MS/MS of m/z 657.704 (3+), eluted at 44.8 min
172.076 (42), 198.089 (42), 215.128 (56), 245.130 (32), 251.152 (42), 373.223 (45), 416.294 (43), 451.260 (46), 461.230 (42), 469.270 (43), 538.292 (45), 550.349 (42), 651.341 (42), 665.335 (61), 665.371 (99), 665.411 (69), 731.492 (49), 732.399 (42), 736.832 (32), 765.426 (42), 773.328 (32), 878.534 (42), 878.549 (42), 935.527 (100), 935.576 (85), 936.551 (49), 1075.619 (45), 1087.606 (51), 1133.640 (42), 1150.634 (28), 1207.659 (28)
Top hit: HLTVVDVGGGTGFTTLGIVK
Confidence: 99%
Mods: none | Elemental formula: C89H147N23O27 | Monoisotopic mass: 1970.0837 Da | Explained intensity: 52% | Bonds covered: 11 of 19 | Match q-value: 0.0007 | Precursor neutral mass: 1970.090 Da | Order taken from the database: H1-L2, T3-V4, T14-L16, G17-K20
Fragment matches:
172.076 42 int(GGG)
198.089 42 unknown
215.128 56 unknown
245.130 32 unknown
251.152 42 b2
373.223 45 unknown
416.294 43 y4
451.260 46 b4
461.230 42 unknown
469.270 43 unknown
538.292 45 b12-H2O²⁺
550.349 42 b5
651.341 42 unknown
665.335 61 unknown
665.371 99 b6
665.411 69 unknown
731.492 49 y7
732.399 42 unknown
736.832 32 unknown
765.426 42 unknown
773.328 32 unknown
878.534 42 y8
878.549 42 unknown
935.527 100 b10
935.576 85 y9
936.551 49 unknown
1075.619 45 y11-H2O
1087.606 51 unknown
1133.640 42 y12-NH3
1150.634 28 y12
1207.659 28 y13

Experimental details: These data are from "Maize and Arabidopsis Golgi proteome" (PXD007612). Species in the dataset: Arabidopsis thaliana and Zea mays. Enzyme: trypsin. Measured on TripleTOF 5600.